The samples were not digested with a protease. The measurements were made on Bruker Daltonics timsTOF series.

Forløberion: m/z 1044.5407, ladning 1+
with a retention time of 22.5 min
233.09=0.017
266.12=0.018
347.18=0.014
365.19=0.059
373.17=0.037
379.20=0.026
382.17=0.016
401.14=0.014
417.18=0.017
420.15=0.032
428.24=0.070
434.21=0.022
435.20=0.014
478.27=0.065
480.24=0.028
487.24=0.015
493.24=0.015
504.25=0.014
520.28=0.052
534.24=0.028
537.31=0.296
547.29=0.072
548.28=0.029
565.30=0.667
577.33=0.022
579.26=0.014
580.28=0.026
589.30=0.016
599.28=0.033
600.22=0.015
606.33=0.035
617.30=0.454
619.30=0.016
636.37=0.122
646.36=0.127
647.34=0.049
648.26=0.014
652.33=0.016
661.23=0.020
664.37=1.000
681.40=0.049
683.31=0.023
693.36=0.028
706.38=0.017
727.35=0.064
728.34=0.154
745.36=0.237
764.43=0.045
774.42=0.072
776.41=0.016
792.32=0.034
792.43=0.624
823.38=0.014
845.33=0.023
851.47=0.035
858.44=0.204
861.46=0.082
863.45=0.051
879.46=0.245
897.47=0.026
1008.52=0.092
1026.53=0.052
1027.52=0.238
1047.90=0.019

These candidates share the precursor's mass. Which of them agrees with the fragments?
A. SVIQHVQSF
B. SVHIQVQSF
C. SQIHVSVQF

Option A, SVIQHVQSF. b and y ions matched: 9 for A, 6 for B and 4 for C.

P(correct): 0.99
Fragment ions: QH internal 266.12, QHV internal 365.19, IQH internal 379.20, b4 428.24, VIQH internal 478.27, y4 480.24, QHVQ internal 493.24, a5 537.31, b5-H2O 547.29, b5-NH3 548.28, b5 565.30, y5 617.30, a6 636.37, b6-H2O 646.36, b6-NH3 647.34, b6 664.37, y6-H2O 727.35, y6-NH3 728.34, y6 745.36, a7 764.43, b7-H2O 774.42, b7 792.43, a8 851.47, y7 858.44, b8-H2O 861.46, b8 879.46, precursor-H2O 1026.53, precursor-NH3 1027.52